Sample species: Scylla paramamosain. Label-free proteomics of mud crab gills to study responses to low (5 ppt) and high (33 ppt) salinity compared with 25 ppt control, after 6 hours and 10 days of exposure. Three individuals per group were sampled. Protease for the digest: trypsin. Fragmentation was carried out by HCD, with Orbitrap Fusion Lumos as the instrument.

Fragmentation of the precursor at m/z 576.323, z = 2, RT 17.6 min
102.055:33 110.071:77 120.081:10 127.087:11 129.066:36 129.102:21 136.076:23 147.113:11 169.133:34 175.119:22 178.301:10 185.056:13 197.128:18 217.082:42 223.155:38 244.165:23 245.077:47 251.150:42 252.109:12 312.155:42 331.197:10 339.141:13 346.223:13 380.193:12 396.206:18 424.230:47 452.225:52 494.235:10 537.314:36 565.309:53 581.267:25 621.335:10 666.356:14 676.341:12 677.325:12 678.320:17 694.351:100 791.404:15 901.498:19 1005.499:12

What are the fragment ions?
* 147.113 = y1 +K
* 244.165 = y2 +P
* 331.197 = y3 +S
* 901.498 = y8
* 251.150 = b2 +HL
* 621.335 = b5 +IQE
* 129.102 = y1-H2O
* 346.223 = b3-H2O
* 223.155 = a2
* 102.055 = Imm-E
* 110.071 = Imm-H

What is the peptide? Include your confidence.
HLIQELSSPK (firm, 99%)